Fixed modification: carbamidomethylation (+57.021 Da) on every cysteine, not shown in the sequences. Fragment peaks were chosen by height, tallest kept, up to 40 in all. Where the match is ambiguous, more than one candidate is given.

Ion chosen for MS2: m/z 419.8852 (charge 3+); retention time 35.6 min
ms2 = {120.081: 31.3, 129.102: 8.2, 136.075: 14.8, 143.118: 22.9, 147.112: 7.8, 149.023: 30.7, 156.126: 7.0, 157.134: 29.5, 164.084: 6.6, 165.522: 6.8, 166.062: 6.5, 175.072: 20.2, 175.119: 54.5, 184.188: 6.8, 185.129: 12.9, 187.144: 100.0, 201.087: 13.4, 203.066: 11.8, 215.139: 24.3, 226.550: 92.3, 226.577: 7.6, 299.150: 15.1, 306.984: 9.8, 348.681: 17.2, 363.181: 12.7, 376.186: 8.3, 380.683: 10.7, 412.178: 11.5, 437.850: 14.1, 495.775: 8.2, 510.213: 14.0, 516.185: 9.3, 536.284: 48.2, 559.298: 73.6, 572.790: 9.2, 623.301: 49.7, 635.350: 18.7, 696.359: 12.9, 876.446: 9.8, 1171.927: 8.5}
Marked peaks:
ion	m/z
y1	175.119
y5	623.301
y6^2	380.683
y10^2	572.790
b2	185.129
b6	635.350
y5-CH4SO	559.298
y6-CH4SO	696.359
y6-CH4SO^2	348.681
a2	157.134
imm. F	120.081
ID: LAELAHGFPM(+15.99)R
Confidence: confident, 99%
Lower-ranked matches: none close
Molecular formula: C56H88N16O15S
Theoretical neutral mass: 1256.6336 Da
Error: +0.2 ppm
Matched intensity: 36%
Bond coverage: 5 of 10
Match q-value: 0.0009
Observed mass: 1256.634 Da

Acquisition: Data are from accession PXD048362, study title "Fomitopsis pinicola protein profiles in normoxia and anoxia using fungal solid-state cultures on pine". The analysed material came from Fomitopsis pinicola. The digesting enzyme was trypsin. Tandem mass spectra were obtained on Orbitrap Exploris 480.